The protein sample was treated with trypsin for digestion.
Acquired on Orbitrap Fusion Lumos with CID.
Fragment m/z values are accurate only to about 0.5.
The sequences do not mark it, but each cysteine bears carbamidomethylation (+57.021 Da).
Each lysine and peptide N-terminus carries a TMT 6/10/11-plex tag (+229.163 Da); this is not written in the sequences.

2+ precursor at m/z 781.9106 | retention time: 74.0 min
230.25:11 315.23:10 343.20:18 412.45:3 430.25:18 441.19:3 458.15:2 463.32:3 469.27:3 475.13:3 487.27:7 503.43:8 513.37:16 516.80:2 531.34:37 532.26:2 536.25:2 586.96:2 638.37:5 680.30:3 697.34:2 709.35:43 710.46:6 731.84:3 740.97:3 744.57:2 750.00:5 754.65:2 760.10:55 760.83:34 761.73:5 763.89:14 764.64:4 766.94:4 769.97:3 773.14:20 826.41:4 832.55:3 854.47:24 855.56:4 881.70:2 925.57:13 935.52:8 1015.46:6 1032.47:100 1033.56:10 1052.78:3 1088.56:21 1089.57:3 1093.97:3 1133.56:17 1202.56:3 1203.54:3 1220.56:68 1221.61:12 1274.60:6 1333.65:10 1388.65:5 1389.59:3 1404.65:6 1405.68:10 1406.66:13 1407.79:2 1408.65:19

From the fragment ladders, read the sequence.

The precursor m/z of 781.9106 at charge 2+ translates to a neutral mass of 1561.807 Da.

y series read C-terminus first; origin at water plus a proton (19.018):
y? 475.13: +456.11 = a gap that could be K(+229.16) + V
y? 638.37: +163.24 = Y
y? 709.35: +70.98 = A
y? 935.52: +226.17 = a gap that could be E + P, or L/I + L/I
y? 1032.47: +96.95 = P
y? 1133.56: +101.09 = T
y? 1220.56: +87.00 = S
Final y -> MH+: 342.25 = L/I with the terminal +229.16

Take a proton (1.007) as the start and read the b series from the N-terminus:
b1 343.20: +342.19 = L/I with the terminal +229.16
b2 430.25: +87.05 = S
b3 531.34: +101.09 = T
b? 854.47: +323.13 = a gap that could be C(+57.02) + Y, or H + W
b? 925.57: +71.10 = A
b? 1088.56: +162.99 = Y
b? 1274.60: +186.04 = W
b? 1388.65: +114.05 = N
Difference between MH+ less water and the last b ion: 156.15 = R

These singly charged ions give only part of the sequence: LSTP[gap 226.17]AYWNR. L is written for L/I.

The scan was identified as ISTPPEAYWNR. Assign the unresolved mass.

PE accounts for the 226.17 gap (calc. 226.095).
The peptide's calculated mass is 1561.809 Da.

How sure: confident
What each peak is: a1 (315.23), b1 (343.20), b2 (430.25), y3-NH3 (458.15), y3 (475.13), a3 (503.43), b3-H2O (513.37), y8++ (516.80), b3 (531.34), b3 isotope (532.26), y4 (638.37), y5 (709.35), y5 isotope (710.46), prec-H2O++ (773.14), b6 (854.47), b6 isotope (855.56), b7 (925.57), y7 (935.52), y8-NH3 (1015.46), y8 (1032.47), y8 isotope (1033.56), b8 (1088.56), b8 isotope (1089.57), y9 (1133.56), y10-H2O (1202.56), y10 (1220.56), y10 isotope (1221.61), b9 (1274.60), b10 (1388.65), b10 isotope (1389.59)